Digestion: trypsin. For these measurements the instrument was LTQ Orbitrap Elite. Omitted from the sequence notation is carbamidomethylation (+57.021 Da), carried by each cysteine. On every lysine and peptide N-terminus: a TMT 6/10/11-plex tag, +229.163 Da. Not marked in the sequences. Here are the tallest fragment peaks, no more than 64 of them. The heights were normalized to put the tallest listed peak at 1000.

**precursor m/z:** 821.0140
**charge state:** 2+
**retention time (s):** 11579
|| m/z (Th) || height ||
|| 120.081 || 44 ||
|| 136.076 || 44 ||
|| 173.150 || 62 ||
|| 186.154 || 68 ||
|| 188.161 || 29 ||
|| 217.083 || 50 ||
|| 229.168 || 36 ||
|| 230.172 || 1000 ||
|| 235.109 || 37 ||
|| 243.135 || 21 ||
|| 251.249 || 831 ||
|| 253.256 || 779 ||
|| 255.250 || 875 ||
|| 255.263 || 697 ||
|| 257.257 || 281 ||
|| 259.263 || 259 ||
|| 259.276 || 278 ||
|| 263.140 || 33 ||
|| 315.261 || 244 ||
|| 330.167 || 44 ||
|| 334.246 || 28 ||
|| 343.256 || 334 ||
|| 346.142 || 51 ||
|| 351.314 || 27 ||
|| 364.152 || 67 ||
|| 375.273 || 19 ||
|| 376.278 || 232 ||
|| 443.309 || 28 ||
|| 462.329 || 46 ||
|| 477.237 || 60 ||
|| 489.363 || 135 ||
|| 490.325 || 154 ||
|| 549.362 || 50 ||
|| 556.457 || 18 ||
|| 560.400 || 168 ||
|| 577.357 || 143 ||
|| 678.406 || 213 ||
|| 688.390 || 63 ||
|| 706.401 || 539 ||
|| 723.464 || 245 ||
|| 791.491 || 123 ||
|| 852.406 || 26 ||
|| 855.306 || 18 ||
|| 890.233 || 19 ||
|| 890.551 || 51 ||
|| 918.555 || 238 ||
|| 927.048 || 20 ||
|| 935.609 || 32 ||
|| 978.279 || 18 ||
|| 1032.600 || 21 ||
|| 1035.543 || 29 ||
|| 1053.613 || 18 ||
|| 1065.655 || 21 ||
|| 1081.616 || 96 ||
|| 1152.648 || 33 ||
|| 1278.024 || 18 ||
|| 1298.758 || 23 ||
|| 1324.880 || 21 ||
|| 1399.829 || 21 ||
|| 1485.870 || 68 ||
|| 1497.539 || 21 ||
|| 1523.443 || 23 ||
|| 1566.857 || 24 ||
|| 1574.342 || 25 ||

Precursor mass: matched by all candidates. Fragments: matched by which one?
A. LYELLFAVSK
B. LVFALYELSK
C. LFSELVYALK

C

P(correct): 99%
Identified fragments:
mz,ion
120.081,imm F
136.076,imm Y
230.172,cleaved tag
315.261,a1
330.167,SEL internal
343.256,b1
346.142,FSE-H2O internal
364.152,FSE internal
376.278,y1
462.329,a2
477.237,FSEL internal
489.363,y2
490.325,b2
549.362,a3
560.400,y3
577.357,b3
678.406,a4
688.390,b4-H2O
706.401,b4
723.464,y4
918.555,b6
935.609,y6
1081.616,b7
1152.648,b8
1298.758,y9